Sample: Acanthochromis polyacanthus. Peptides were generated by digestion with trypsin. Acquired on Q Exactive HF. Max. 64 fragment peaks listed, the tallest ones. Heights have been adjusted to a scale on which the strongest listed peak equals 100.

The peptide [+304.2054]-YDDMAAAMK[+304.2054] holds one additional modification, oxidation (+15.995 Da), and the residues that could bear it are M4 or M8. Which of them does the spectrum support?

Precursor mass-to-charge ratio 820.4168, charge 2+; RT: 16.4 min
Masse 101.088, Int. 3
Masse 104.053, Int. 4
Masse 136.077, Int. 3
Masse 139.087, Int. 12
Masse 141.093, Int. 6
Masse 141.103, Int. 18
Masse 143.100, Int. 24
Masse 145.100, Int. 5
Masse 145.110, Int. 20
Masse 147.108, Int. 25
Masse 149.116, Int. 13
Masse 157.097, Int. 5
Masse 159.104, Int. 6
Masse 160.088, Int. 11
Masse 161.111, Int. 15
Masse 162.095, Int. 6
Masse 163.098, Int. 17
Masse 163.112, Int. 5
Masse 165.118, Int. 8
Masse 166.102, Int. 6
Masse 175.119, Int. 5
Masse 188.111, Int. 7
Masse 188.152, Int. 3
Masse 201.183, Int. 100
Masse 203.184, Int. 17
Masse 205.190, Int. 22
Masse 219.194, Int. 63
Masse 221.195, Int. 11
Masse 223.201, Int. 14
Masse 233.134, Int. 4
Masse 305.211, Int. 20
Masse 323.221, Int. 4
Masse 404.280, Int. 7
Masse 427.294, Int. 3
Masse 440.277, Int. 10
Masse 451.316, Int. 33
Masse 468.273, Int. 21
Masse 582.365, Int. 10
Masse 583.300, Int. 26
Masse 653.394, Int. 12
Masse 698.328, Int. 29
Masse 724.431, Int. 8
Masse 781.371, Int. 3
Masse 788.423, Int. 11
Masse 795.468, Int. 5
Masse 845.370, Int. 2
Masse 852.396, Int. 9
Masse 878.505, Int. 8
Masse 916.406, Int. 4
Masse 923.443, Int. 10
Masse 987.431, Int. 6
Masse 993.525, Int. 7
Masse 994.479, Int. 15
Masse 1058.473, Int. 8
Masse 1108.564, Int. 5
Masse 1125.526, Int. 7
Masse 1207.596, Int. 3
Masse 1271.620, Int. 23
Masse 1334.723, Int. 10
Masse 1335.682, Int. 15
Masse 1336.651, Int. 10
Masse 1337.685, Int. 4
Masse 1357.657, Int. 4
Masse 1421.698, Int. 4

It is on M4, making the peptide [+304.2054]-YDDM[+15.9949]AAAMK[+304.2054]. A fit to y_3 at 653.394, y_4 at 724.431 and b_7 at 1058.473 is obtained with M4 and not with M8.

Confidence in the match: 0.99
Assigned peaks: y_1 451.316, y_3 653.394, y_4 724.431, y_5 795.468, b_1 468.273, b_2 583.300, b_3 698.328, b_4 845.370, b_5 916.406, b_6 987.431, b_7 1058.473, y_6-CH4SO 878.505, y_7-CH4SO 993.525, y_8-CH4SO 1108.564, b_6-CH4SO 923.443, b_7-CH4SO 994.479, a_1 440.277, M immonium 104.053, Y immonium 136.077, tag ion 305.211